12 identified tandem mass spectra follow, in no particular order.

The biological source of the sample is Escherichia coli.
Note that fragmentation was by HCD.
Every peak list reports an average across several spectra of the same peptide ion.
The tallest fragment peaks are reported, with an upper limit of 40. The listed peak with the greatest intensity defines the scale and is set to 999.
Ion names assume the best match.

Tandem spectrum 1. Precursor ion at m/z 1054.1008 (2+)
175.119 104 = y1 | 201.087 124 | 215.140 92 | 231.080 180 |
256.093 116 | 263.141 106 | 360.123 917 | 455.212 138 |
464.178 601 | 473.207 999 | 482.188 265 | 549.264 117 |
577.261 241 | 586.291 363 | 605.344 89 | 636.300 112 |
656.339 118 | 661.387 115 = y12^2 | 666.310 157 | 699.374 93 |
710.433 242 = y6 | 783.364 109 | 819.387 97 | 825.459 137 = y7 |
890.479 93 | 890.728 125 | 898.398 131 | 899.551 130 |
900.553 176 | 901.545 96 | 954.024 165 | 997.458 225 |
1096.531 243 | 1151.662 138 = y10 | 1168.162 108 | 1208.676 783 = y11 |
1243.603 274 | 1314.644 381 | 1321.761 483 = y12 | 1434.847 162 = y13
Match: IVM[Oxidation]AELLLGVNIDHIATLR [highly likely]
PTMs: oxidation on M3 | Formula: C94H163N25O27S

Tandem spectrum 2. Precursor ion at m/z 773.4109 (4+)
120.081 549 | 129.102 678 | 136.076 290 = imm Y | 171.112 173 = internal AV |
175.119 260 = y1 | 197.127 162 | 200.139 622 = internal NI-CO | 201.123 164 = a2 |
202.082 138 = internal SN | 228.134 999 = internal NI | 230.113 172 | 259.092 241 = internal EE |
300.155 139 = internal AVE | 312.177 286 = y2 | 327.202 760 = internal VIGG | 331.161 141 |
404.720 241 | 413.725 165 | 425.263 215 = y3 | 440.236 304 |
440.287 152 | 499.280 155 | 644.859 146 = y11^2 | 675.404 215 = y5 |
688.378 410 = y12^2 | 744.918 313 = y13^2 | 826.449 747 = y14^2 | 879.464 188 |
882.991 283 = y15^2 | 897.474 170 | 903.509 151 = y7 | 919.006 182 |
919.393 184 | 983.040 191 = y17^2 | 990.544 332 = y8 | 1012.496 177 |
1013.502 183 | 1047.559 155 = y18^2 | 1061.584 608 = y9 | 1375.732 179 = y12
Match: [Carboxymethyl]-VAVIGGGNTAVEEALYLSNIASEVHLIHR [almost certain]
PTMs: carboxymethylation on the N-terminus | Formula: C136H220N38O44

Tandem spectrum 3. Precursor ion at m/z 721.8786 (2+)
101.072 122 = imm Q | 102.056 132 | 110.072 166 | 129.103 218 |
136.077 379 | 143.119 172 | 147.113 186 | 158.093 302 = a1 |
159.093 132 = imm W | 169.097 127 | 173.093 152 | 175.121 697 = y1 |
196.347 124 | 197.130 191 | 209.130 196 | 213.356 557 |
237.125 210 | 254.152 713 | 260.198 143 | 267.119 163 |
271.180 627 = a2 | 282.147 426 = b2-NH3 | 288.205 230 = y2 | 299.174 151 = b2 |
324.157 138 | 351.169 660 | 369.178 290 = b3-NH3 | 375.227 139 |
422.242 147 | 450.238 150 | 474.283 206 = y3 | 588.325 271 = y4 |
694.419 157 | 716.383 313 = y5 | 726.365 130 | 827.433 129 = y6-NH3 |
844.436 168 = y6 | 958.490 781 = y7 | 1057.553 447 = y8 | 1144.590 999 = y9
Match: [Carbamidomethyl]-QLSVNQQNWLR [almost certain]
PTMs: carbamidomethylation on the N-terminus | Formula: C62H99N21O19

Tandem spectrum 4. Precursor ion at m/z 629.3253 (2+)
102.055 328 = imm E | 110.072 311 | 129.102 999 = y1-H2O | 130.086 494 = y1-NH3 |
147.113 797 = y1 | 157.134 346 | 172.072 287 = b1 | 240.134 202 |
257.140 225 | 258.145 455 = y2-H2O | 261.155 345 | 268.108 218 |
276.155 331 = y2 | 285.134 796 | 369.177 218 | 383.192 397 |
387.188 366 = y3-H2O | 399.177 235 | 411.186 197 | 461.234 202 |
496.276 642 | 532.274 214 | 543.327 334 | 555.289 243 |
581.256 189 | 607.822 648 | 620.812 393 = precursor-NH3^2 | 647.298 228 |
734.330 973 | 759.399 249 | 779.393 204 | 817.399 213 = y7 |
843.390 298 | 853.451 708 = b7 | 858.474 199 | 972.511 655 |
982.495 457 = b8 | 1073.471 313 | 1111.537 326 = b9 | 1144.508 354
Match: [Carbamyl]-QIRPLSDEEK [almost certain]
PTMs: carbamylation on the N-terminus | Formula: C52H88N16O20

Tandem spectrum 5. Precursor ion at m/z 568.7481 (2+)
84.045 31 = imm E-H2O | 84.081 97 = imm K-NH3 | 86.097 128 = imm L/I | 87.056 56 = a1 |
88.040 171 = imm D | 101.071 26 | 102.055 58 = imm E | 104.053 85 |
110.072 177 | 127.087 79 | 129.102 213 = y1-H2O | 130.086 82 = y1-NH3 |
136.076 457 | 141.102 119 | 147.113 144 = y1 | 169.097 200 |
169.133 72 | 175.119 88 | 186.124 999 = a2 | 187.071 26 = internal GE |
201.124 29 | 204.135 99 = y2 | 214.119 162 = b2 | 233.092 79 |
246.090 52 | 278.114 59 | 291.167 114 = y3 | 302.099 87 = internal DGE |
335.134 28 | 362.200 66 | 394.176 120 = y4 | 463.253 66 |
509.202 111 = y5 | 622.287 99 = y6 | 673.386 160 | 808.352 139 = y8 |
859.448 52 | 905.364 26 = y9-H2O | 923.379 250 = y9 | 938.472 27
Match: NVDGEIDCSGK [almost certain]
PTMs: none | Formula: C44H73N13O20S

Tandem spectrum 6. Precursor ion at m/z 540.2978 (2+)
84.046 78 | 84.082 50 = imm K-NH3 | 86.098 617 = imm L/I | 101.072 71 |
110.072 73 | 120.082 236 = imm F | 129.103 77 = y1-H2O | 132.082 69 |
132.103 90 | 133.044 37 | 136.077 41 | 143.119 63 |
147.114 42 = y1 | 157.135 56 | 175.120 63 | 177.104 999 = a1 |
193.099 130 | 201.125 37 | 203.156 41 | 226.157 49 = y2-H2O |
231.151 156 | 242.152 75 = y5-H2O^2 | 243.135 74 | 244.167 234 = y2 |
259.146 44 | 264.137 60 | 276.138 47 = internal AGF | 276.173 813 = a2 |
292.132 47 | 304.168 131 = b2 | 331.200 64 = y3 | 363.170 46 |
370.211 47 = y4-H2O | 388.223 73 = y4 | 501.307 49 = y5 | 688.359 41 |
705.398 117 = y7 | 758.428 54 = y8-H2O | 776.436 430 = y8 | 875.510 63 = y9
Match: [Carbamidomethyl]-FVAGFIGSPK [almost certain]
PTMs: carbamidomethylation on the N-terminus | Formula: C52H78N12O13

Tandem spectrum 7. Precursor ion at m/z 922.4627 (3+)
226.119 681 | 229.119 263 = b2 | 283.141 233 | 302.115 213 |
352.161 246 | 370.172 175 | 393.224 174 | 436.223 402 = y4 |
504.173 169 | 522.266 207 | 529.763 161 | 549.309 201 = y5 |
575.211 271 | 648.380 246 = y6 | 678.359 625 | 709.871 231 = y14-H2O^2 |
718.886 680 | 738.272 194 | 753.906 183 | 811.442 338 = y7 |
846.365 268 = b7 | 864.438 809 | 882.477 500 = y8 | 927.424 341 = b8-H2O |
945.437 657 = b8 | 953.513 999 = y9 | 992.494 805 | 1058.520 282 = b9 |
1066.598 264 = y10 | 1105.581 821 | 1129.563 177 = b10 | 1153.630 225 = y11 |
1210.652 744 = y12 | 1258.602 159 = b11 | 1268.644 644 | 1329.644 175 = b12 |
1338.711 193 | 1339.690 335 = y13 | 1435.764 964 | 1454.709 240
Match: EVLDTC[Carbamidomethyl]QVIAEAPQ[Deamidated]GSIAAYVISMAK [almost certain]
PTMs: carbamidomethylation on C6 and deamidation on Q14 | Formula: C120H197N29O41S2

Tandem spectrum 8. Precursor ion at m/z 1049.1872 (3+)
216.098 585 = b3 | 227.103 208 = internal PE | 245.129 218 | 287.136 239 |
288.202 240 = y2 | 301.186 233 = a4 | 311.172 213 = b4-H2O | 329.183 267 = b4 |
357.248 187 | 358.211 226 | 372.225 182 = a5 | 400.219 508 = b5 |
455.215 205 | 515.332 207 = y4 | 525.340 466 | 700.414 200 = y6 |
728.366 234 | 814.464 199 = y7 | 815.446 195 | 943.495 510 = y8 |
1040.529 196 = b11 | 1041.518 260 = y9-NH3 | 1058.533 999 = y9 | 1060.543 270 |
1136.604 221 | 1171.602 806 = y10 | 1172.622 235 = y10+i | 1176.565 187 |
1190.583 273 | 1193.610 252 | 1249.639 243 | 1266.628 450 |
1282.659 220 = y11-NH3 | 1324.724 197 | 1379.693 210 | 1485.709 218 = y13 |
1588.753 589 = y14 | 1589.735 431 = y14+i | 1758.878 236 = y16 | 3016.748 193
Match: SGALAPETLAESFIAVCGEQLDENGQNLIR [highly likely]
PTMs: none | Formula: C134H217N37O48S

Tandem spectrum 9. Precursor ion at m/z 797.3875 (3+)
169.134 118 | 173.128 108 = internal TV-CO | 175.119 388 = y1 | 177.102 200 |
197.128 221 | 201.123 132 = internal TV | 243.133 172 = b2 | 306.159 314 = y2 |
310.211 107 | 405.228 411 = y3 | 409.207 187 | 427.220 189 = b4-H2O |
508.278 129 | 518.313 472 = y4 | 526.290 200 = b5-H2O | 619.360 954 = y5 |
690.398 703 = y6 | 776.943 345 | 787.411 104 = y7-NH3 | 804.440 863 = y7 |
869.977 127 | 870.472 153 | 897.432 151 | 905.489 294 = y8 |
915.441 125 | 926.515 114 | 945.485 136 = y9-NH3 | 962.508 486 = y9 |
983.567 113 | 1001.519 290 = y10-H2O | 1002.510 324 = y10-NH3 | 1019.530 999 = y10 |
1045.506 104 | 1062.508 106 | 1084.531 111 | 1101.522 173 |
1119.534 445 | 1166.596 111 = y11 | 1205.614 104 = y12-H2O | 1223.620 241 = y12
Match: ELTTVMSNS[Carbamidomethyl]FGFGGTNATLVMR [almost certain]
PTMs: carbamidomethylation on S9 | Formula: C102H164N28O34S2

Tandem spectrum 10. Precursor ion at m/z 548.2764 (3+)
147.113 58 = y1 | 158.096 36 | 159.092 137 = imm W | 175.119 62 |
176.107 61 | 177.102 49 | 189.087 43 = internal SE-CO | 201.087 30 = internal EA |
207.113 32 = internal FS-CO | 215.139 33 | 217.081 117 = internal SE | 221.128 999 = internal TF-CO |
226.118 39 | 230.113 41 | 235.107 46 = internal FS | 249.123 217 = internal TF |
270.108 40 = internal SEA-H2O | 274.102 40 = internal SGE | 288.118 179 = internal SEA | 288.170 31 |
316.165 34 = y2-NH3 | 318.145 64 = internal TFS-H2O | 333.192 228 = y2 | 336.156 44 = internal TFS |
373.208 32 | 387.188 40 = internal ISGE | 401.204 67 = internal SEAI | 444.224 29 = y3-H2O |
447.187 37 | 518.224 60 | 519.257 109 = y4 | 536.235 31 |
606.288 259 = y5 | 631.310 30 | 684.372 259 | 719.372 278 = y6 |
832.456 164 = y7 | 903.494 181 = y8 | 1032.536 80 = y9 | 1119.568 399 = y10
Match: M[Oxidation]KTFSEAIISGEWK [almost certain]
PTMs: oxidation on M1 | Formula: C74H115N17O23S

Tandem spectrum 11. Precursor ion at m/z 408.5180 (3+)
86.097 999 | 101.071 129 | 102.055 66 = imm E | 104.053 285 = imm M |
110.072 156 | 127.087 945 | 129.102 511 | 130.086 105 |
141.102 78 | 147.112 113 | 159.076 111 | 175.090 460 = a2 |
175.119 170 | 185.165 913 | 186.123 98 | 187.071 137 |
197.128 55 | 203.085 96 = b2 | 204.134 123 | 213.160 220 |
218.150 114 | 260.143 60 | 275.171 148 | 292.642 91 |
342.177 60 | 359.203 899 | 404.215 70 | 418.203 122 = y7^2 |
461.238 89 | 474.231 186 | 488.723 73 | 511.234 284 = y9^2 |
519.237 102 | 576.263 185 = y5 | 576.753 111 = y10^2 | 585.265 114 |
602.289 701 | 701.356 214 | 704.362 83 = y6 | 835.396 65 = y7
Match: AMGEMKNGEAK[Carboxymethyl] [almost certain]
PTMs: carboxymethylation on K11 | Formula: C48H82N14O19S2

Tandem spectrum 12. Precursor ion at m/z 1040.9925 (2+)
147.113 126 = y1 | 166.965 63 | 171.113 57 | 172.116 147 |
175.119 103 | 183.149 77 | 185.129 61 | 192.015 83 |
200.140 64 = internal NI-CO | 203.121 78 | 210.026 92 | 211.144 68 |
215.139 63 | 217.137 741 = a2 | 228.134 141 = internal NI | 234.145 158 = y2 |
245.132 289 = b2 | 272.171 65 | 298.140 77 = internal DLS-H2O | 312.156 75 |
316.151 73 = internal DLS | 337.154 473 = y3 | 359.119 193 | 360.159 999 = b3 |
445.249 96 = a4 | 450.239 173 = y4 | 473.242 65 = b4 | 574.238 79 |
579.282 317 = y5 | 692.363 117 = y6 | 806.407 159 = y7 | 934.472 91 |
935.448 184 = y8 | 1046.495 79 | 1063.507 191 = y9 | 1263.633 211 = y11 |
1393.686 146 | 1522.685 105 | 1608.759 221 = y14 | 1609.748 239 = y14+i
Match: MIDLSEESLQENIEICSK [almost certain]
PTMs: none | Formula: C86H145N21O34S2